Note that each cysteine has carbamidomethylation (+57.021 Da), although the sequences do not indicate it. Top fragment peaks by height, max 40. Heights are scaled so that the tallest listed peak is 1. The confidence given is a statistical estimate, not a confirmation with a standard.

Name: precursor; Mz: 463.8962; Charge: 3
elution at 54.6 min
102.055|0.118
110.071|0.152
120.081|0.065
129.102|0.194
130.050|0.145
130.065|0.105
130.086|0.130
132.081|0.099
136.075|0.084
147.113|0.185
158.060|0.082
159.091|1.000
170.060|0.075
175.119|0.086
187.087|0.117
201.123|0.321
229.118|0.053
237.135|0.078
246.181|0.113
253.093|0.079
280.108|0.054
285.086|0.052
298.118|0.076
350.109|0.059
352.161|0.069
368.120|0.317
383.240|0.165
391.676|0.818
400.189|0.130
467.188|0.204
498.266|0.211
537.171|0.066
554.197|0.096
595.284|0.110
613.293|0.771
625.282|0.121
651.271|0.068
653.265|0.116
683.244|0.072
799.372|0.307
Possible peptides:
- DIVDDTSGHFKR (prob. 0.60)
Peak identities:
- imm H, 110.071
- imm F, 120.081
- y1, 175.119
- a2, 201.123
- b2, 229.118

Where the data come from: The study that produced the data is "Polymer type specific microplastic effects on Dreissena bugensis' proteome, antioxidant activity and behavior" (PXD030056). Species: Dreissena rostriformis bugensis. enzyme=trypsin. Measured on Q Exactive HF-X.